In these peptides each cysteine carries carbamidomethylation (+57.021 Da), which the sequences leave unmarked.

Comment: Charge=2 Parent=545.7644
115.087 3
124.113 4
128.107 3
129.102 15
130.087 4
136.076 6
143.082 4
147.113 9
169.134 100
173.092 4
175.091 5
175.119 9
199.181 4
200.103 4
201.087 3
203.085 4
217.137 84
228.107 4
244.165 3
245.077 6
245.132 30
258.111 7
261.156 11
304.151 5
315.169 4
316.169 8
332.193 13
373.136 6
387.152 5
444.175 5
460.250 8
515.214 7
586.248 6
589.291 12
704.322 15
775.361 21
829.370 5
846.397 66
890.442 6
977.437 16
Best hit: LMAADEQANK
Match probability: 0.99
Other possibilities: nothing close
PTMs: none
Molecular formula: C44H75N13O17S
Matched intensity: 69%
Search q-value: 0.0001
Residues whose order the peaks leave open: none
Peak identities:
115.087 3 internal-AA-CO
124.113 4 none
128.107 3 none
129.102 15 y(1)-H2O
130.087 4 y(1)-NH3
136.076 6 none
143.082 4 internal-AA
147.113 9 y(1)
169.134 100 none
173.092 4 none
175.091 5 internal-MA-CO
175.119 9 none
199.181 4 none
200.103 4 internal-QA
201.087 3 none
203.085 4 internal-MA
217.137 84 a(2)
228.107 4 none
244.165 3 none
245.077 6 internal-DE
245.132 30 b(2)
258.111 7 internal-EQ
261.156 11 y(2)
304.151 5 none
315.169 4 y(3)-NH3
316.169 8 b(3)
332.193 13 y(3)
373.136 6 internal-DEQ
387.152 5 internal-AADE
444.175 5 internal-ADEQ
460.250 8 y(4)
515.214 7 none
586.248 6 none
589.291 12 y(5)
704.322 15 y(6)
775.361 21 y(7)
829.370 5 y(8)-NH3
846.397 66 y(8)
890.442 6 none
977.437 16 y(9)

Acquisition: Source species: Bombyx mori. Conditions of this sample: material: whole animal; time: egg, freshly laid (white); stage: egg. Protease for the digest: trypsin. The instrument was Orbitrap Exploris 480, and the fragmentation method was HCD.